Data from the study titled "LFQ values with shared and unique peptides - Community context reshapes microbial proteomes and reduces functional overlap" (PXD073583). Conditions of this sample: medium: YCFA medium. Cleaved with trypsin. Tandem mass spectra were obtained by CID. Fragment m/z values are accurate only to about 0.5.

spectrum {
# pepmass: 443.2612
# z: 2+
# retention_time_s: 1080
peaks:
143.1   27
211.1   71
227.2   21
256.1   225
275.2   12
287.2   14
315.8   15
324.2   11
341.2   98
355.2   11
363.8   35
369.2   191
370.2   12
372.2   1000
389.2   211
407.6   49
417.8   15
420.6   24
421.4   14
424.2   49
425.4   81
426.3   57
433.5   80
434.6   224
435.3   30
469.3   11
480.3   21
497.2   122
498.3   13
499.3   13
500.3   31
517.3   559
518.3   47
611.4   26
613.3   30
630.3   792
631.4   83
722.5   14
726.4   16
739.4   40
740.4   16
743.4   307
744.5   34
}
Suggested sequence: AAILQNQK (secure)
Mods: none
Molecular formula: C38H68N12O12
Bonds covered: 7 of 7
Organism: Butyrivibrio fibrisolvens
Order not fixed by the main ion series: none
Assignments:
m/z 143.1: b2
m/z 256.1: b3
m/z 275.2: y2
m/z 341.2: a4
m/z 369.2: b4
m/z 370.2: b4 isotope
m/z 372.2: y6++
m/z 389.2: y3
m/z 407.6: y7++
m/z 434.6: precursor-H2O++
m/z 480.3: b5-NH3
m/z 497.2: b5
m/z 498.3: b5 isotope
m/z 500.3: y4-NH3
m/z 517.3: y4
m/z 518.3: y4 isotope
m/z 611.4: b6
m/z 613.3: y5-NH3
m/z 630.3: y5
m/z 631.4: y5 isotope
m/z 739.4: b7
m/z 740.4: b7 isotope
m/z 743.4: y6
m/z 744.5: y6 isotope